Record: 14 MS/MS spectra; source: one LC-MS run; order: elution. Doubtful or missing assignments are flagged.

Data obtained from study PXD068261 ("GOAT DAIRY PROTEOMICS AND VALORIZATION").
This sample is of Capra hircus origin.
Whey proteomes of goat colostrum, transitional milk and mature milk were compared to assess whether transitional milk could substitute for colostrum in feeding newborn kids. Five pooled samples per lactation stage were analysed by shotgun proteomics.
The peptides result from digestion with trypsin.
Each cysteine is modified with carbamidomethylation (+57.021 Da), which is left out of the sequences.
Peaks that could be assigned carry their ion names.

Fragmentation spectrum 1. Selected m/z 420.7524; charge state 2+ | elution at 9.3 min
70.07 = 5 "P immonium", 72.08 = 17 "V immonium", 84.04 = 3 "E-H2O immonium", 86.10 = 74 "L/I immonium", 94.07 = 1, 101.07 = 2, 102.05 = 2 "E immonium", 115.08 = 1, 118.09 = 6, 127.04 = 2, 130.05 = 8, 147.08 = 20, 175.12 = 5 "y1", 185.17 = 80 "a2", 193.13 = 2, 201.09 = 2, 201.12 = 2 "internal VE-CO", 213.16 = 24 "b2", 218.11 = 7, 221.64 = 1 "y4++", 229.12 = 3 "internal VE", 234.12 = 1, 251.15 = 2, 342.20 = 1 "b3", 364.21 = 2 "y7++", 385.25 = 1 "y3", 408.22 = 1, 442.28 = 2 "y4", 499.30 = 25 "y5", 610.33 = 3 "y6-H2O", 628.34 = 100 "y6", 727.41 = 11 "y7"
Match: IVEGGPLR
Probability: 99%
Modifications: none
Chemical formula: C37H65N11O11
Precursor neutral mass: 839.490 Da

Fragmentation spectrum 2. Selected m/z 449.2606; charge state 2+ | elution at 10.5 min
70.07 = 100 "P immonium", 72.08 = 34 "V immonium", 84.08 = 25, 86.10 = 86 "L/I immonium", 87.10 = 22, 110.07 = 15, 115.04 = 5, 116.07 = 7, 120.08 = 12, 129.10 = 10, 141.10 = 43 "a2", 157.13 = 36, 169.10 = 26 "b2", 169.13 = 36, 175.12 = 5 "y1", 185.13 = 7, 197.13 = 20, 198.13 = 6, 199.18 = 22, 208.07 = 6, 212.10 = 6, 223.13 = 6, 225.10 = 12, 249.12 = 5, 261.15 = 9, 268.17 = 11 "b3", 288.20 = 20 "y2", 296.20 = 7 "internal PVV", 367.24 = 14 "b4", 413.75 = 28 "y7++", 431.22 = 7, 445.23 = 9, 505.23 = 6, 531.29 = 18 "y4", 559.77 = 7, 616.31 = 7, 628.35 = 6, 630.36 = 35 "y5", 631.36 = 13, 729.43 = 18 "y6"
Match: APVVNELR
Probability: 99%
Modifications: none
Chemical formula: C39H68N12O12
Precursor neutral mass: 896.507 Da

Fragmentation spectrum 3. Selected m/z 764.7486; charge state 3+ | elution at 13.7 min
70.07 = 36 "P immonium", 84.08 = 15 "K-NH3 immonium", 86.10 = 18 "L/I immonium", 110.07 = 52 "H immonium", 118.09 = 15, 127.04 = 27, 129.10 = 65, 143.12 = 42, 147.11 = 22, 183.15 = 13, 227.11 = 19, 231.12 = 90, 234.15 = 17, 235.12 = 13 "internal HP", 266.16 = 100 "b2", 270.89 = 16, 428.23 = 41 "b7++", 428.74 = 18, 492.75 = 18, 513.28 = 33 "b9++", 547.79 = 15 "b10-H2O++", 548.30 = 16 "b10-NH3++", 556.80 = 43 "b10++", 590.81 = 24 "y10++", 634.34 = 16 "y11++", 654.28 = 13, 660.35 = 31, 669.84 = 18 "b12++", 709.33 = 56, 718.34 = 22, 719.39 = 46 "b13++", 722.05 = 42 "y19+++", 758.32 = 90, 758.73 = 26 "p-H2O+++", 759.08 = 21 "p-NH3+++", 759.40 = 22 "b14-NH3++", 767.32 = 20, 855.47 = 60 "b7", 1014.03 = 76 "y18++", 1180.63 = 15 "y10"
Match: KHPINHQGLSPEVPNENLLR
Probability: 90%
Modifications: none
Chemical formula: C100H162N32O30
Precursor neutral mass: 2291.224 Da

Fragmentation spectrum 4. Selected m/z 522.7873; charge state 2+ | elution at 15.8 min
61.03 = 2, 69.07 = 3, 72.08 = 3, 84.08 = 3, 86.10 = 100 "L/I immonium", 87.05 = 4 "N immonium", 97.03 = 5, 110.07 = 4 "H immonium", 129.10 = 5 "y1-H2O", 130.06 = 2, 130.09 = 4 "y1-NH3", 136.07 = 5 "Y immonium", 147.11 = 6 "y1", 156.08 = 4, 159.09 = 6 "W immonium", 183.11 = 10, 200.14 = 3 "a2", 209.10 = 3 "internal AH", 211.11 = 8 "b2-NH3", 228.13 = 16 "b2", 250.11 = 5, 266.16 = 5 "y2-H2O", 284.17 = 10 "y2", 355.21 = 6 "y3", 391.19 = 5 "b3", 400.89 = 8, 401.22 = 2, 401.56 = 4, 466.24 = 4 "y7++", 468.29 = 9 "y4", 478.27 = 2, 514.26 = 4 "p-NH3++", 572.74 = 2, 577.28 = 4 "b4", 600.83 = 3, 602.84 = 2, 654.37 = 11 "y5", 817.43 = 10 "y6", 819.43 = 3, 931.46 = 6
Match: INYWLAHK
Probability: 99%
Modifications: none
Chemical formula: C51H73N13O11
Precursor neutral mass: 1043.560 Da

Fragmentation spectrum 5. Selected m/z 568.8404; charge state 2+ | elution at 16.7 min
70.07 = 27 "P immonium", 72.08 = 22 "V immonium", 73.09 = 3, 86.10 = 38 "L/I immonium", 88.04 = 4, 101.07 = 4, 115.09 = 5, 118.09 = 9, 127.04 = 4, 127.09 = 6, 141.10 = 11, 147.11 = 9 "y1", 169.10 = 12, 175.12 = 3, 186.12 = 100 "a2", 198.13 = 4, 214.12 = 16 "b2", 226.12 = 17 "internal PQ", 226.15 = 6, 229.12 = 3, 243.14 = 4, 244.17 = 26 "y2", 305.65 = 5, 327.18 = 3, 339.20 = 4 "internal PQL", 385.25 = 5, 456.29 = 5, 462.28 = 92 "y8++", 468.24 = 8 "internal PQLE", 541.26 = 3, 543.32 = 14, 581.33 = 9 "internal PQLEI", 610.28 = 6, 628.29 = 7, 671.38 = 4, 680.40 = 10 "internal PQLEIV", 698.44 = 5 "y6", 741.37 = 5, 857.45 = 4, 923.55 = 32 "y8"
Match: NVPQLEIVPK
Probability: 50%
Precursor neutral mass: 1135.666 Da

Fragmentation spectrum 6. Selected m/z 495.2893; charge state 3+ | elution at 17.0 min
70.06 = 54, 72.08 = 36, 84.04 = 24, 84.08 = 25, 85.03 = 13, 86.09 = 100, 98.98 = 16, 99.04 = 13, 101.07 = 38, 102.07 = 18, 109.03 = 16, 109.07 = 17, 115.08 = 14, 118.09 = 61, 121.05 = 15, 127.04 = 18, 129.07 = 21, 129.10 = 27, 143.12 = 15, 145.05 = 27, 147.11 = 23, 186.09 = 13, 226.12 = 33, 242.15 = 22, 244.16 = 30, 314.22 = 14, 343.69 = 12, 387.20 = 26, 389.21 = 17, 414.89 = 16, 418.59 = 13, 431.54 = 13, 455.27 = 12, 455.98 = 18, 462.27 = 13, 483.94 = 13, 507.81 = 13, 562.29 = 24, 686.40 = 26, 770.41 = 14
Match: unidentified
Precursor neutral mass: 1482.846 Da

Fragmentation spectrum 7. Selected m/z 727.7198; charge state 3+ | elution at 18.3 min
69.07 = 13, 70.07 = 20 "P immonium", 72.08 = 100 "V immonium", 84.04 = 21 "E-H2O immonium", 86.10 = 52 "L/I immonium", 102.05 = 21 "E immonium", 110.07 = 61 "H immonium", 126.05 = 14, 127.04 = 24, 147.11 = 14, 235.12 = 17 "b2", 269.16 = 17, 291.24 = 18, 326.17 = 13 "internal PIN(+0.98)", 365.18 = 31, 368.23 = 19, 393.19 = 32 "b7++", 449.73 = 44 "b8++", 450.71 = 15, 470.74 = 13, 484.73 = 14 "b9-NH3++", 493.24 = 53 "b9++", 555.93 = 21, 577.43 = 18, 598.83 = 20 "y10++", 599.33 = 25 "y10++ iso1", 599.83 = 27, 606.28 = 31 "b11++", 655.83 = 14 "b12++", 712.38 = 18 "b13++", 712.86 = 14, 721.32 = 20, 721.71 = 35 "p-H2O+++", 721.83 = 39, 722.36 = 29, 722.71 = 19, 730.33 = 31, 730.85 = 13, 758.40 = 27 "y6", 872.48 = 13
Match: HPIN(+0.98)HQGLSPEVLNENLLR
Probability: 35%
Next best: HPINHQ(+0.98)GLSPEVLNENLLR (10%)
Precursor neutral mass: 2180.138 Da

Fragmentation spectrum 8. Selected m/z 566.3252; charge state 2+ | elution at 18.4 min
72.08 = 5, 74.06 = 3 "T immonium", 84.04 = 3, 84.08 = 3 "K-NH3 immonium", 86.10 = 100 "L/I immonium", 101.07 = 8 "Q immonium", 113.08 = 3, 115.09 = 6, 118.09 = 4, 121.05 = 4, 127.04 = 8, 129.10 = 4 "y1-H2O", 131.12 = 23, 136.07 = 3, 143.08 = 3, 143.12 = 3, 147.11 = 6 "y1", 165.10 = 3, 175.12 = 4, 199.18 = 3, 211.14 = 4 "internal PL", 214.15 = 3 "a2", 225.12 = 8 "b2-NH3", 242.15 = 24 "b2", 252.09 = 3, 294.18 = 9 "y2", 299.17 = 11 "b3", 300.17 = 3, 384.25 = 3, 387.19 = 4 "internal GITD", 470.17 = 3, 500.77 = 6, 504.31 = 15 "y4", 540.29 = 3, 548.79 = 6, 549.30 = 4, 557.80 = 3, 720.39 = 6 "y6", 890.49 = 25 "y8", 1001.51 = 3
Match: LQGITDPLFK
Probability: 99%
Modifications: none
Chemical formula: C53H86N12O15
Precursor neutral mass: 1130.636 Da

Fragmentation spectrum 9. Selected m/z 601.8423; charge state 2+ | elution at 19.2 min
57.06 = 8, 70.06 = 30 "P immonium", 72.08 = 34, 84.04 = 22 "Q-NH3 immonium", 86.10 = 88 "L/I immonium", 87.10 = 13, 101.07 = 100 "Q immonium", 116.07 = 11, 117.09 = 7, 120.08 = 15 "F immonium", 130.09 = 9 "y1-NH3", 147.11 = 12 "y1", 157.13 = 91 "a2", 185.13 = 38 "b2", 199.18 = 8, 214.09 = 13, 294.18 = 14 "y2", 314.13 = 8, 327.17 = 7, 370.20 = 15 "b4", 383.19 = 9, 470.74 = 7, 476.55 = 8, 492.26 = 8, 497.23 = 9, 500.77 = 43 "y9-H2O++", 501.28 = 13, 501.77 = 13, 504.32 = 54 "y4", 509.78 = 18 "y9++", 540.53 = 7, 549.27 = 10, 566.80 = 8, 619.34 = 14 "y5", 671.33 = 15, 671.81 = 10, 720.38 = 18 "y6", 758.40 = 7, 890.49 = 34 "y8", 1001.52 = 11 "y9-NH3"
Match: ALQGITDPLFK
Probability: 99%
Modifications: none
Chemical formula: C56H91N13O16
Precursor neutral mass: 1201.670 Da

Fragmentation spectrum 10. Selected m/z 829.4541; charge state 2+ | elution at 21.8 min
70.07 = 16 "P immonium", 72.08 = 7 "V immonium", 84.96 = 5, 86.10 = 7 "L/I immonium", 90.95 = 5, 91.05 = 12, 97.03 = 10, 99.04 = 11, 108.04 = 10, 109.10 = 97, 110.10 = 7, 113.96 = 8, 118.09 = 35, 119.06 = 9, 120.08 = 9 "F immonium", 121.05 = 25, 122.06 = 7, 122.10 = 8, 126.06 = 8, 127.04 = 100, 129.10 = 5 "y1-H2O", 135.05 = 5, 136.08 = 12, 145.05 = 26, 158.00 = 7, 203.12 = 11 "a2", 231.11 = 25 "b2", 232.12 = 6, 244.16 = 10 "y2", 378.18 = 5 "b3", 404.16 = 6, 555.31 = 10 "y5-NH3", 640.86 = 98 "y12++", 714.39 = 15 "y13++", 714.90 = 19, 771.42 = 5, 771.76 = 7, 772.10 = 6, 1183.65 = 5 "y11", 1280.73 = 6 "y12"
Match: VMFPPQSVLSLSQPK
Probability: 65%
Precursor neutral mass: 1656.894 Da

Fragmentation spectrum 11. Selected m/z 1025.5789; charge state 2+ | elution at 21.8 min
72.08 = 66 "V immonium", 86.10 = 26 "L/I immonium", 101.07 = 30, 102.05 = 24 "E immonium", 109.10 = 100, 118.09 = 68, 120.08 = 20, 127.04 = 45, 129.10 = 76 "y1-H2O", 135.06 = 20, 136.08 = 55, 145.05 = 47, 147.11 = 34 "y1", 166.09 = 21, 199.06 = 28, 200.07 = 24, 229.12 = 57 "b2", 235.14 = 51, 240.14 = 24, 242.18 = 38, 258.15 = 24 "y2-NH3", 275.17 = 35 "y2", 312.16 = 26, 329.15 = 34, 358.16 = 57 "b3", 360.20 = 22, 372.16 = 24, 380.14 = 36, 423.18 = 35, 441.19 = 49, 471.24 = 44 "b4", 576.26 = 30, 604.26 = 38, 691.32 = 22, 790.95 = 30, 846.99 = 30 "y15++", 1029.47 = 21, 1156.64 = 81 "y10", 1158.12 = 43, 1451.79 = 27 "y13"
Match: VEELKPTPEGNLEILLQK
Probability: 90%
Modifications: none
Chemical formula: C92H156N22O30
Precursor neutral mass: 2049.143 Da

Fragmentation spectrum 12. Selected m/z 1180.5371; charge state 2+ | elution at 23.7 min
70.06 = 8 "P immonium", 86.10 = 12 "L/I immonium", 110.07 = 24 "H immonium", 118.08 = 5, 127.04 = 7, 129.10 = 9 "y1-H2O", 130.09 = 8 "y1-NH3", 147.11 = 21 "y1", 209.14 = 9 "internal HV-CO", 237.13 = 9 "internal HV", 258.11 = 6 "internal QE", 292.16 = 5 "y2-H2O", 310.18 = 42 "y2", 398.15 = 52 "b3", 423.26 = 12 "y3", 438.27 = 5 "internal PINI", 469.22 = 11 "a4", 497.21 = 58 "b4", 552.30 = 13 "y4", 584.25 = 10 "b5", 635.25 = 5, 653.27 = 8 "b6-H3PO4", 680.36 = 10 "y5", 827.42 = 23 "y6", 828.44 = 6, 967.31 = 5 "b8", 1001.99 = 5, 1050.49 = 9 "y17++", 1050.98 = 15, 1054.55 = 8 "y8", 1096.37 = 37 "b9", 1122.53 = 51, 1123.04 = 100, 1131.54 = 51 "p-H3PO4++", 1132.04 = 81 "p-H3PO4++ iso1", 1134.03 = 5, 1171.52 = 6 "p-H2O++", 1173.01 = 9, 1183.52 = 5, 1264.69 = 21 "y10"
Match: MEHVSS(+79.97)SEEPINIFQEIYK
Probability: 65%
Next best: MEHVSSS(+79.97)EEPINIFQEIYK (25%); MEHVS(+79.97)SSEEPINIFQEIYK (10%)
Precursor neutral mass: 2359.060 Da

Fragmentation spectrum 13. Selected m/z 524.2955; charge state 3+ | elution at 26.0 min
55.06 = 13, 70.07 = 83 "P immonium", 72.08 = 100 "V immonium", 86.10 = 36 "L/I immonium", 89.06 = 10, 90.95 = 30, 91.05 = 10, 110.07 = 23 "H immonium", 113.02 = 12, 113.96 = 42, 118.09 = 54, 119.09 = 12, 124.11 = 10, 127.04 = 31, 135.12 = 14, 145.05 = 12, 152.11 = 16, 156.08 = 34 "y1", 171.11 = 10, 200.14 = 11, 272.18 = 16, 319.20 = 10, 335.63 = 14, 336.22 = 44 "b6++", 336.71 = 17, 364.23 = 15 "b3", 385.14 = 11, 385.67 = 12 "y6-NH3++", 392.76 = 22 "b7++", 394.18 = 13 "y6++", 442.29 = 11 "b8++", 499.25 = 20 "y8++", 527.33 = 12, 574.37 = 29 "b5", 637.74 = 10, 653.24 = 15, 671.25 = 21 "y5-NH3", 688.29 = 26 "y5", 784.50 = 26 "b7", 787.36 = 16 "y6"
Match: LHLPLPLVQSWMH
Probability: 90%
Modifications: none
Chemical formula: C75H115N19O16S
Precursor neutral mass: 1569.865 Da

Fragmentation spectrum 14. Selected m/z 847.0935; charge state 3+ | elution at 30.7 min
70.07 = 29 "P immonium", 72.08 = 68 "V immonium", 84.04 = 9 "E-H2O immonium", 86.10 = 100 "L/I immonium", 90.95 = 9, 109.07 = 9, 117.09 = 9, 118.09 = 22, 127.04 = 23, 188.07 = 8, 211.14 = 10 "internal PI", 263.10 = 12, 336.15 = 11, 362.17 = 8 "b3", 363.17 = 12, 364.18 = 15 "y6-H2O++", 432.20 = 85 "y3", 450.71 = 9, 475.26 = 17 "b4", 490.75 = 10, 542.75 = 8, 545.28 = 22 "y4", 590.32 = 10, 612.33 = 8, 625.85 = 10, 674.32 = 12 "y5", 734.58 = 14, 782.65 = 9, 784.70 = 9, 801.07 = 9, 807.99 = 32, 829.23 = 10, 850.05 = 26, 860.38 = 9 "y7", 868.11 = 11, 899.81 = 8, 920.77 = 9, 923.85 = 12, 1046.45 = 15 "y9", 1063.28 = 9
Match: FDVIGPPEPILAMLGEDAELPCR
Probability: 90%
Modifications: only the fixed ones
Chemical formula: C113H179N27O35S2
Precursor neutral mass: 2538.259 Da